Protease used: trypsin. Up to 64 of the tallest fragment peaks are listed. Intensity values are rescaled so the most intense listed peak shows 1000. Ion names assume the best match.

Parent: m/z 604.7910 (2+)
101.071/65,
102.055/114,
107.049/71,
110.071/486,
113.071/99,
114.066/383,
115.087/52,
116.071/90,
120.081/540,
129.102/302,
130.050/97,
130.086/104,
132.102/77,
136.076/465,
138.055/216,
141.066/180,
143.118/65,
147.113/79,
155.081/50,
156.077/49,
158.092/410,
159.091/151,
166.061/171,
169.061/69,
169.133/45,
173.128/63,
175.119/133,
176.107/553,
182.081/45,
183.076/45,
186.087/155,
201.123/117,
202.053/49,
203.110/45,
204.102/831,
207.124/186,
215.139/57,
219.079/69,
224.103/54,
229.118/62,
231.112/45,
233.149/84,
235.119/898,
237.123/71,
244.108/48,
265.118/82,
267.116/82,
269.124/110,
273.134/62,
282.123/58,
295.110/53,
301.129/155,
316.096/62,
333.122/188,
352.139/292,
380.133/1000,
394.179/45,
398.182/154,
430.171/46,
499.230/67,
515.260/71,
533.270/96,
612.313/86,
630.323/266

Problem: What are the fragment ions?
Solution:
110.071 → H immonium
120.081 → F immonium
132.102 → y(1)
136.076 → Y immonium
158.092 → a(2)
169.061 → b(2)-NH3
186.087 → b(2)
215.139 → y(2)-H2O
233.149 → y(2)
269.124 → b(3)-CH4SO
316.096 → b(3)-NH3
333.122 → b(3)
394.179 → internal M[Oxidation]FV
398.182 → b(7)-H2O²⁺
499.230 → internal PHYT
515.260 → y(4)-H2O
533.270 → y(4)
612.313 → y(5)-H2O
630.323 → y(5)

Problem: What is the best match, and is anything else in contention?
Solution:
#1 NAM[Oxidation]FVPHYTL (0.99)

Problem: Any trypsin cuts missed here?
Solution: Missed sites: 0.

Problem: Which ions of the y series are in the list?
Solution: y1, y2, y4 and y5.